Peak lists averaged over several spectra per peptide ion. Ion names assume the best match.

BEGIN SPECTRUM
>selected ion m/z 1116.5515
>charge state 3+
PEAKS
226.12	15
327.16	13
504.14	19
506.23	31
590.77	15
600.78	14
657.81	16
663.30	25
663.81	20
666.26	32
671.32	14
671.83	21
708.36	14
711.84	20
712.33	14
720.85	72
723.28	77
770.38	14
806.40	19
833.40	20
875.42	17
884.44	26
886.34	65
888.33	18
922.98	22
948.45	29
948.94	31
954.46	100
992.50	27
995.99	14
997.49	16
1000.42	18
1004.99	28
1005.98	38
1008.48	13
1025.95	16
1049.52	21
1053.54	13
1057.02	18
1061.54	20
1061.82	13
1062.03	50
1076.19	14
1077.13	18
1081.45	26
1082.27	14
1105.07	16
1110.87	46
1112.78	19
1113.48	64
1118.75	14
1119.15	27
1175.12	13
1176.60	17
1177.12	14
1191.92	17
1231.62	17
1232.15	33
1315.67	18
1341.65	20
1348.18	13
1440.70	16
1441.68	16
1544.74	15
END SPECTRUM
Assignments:
  226.12 internal PAG
  327.16 internal PAGT
  506.23 y4
  666.26 y5
  671.32 b12^2+
  671.83 b12^2+ iso1
  711.84 b13-H2O^2+
  712.33 b13-NH3^2+
  720.85 b13^2+
  723.28 y6
  833.40 b16^2+
  875.42 b17-NH3^2+
  886.34 y7
  948.45 b18^2+
  954.46 y17^2+
  992.50 b9
  995.99 b19-H2O^2+
  1004.99 b19^2+
  1049.52 b10
  1061.54 b20^2+
  1110.87 precursor-NH3^3+
  1113.48 y9
  1175.12 b22^2+
  1231.62 b23^2+
  1341.65 b12
  1440.70 b13
  1441.68 b13 iso1
Possible identities:
* LVHENTNLAGYEVPAGTEIIINLYGC[+57.0215]NMNK (0.90)
Molecular formula: C146H231N39O47S2; Calculated monoisotopic mass: 3346.6326 Da; Matched intensity: 54%; Bonds covered: 14 of 29; Residues whose order the peaks leave open: L1-A9, Y11-E12, P14-G16, T17-E18, N27-K30

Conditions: The biological source of the sample is Zea mays. The fragments were produced by CID.